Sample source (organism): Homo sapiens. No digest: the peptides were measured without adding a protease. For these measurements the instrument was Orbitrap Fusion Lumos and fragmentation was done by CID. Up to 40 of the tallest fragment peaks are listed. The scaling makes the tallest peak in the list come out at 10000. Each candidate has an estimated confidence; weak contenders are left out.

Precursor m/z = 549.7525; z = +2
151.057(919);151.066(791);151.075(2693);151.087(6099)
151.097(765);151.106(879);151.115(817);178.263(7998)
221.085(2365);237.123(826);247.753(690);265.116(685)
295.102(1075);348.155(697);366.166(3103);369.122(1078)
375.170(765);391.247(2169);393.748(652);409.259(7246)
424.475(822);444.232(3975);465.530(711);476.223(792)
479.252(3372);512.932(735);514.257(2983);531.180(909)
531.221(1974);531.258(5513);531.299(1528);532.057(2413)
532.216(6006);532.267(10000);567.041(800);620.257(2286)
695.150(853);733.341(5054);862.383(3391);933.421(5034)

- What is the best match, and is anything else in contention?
  1. DEIDFLEAF (0.99)

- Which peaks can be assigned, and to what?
  237.123 [y2], 348.155 [y3-H2O], 366.166 [y3], 479.252 [y4], 620.257 [b5], 733.341 [b6], 862.383 [b7], 933.421 [b8]

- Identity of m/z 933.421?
  Ion: b8. m/z: 933.421. Corresponds to the first 8 residues (DEIDFLEA), charge 1+.

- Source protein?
  ATPase family gene 2 protein homolog B (AFG2B, Q9BVQ7), residues 433 to 441.